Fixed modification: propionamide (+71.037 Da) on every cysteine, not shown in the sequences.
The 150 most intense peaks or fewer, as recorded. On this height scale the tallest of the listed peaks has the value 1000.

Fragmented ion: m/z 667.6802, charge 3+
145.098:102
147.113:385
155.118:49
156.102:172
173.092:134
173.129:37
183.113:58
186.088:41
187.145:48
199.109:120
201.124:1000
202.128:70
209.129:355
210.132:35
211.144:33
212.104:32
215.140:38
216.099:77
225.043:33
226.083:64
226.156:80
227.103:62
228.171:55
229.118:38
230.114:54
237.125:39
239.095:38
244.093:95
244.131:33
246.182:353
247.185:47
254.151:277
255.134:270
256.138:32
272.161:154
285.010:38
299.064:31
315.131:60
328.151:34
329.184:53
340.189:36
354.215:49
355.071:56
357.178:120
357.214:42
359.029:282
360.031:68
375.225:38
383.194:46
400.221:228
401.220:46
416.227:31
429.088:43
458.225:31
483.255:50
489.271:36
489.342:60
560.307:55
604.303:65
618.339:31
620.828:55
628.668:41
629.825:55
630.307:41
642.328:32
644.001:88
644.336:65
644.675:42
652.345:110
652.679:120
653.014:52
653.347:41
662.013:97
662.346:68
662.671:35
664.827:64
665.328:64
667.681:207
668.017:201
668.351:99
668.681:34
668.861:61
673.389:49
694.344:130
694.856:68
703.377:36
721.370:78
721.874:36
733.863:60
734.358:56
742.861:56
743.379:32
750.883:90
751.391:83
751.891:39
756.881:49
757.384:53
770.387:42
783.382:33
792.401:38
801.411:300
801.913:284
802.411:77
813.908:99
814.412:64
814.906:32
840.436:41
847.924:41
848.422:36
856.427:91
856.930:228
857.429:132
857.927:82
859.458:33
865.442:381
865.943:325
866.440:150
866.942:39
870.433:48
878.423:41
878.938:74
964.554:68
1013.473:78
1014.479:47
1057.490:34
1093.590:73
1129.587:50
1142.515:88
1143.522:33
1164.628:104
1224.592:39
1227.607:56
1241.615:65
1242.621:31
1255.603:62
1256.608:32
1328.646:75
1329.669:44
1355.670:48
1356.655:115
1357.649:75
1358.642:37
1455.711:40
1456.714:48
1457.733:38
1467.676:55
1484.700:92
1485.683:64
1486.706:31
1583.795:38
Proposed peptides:
* AK(lac)QTLENERGELANEVK (more likely than not, 65%)
Precursor neutral mass: 2000.019 Da
Marked peaks: y1 +K at 147.113 | y2 +V at 246.182 | y3 +E at 375.225 | y4 +N at 489.271 | y5 +A at 560.307 | y6 +L at 673.389 | y8 +GE at 859.458 | y11++ +NER at 629.825 | y12++ +E at 694.344 | y13++ +L at 750.883 | y14++ +T at 801.411 | y15++ +Q at 865.442 | y16+++ +K(lac) at 644.001 | b2 +AK(lac) at 272.161 | b3 +Q at 400.221 | b11 at 1328.646 | b11++ at 664.827 | b12++ +L at 721.370 | b13++ +A at 756.881 | b14++ +N at 813.908 | b15++ +E at 878.423 | y2-H2O at 228.171 | y3-H2O at 357.214 | y11-NH3 at 1241.615 | y14-H2O at 1583.795 | y14-H2O++ at 792.401 | y15-NH3++ at 856.930 | b2-H2O at 254.151 | b2-NH3 at 255.134 | b3-NH3 at 383.194 | b4-H2O at 483.255 | precursor+++ at 667.681 | int. AN at 186.088 | int. TL-CO at 187.145 | int. EV-CO at 201.124 | int. QT-H2O at 212.104 | int. TL at 215.140 | int. EN-CO at 216.099 | int. EN-H2O at 226.083 | int. EV at 229.118 | int. QT at 230.114 | int. EN at 244.093 | int. ANE at 315.131 | int. K(lac)Q at 329.184 | int. LEN at 357.178 | int. TLEN at 458.225 | int. EV-CO M+1 at 202.128 | y2 M+1 at 247.185 | b2-NH3 M+1 at 256.138 | b3 M+1 at 401.220 | y16+++ M+1 at 644.336 | y16+++ M+2 at 644.675 | b11++ M+1 at 665.328 | precursor+++ M+1 at 668.017 | precursor+++ M+2 at 668.351 | precursor+++ M+3 at 668.681 | b12++ M+1 at 721.874 | y13++ M+1 at 751.391 | y13++ M+2 at 751.891 | b13++ M+1 at 757.384 | y14++ M+1 at 801.913 | y14++ M+2 at 802.411 | b14++ M+1 at 814.412 | y15-NH3++ M+1 at 857.429 | y15-NH3++ M+2 at 857.927 | y15++ M+1 at 865.943 | y15++ M+2 at 866.440 | y15++ M+3 at 866.942 | y11-NH3 M+1 at 1242.621

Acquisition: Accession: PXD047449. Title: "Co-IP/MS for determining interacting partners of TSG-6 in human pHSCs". Origin (species): Homo sapiens. Conditions of this sample: material: primary hepatic stellate cells; treatment: vehicle (PBS); time: 1 h; extract: anti-His tag co-immunoprecipitation. Digested with trypsin. Spectra were acquired by HCD fragmentation; the instrument was Orbitrap Fusion.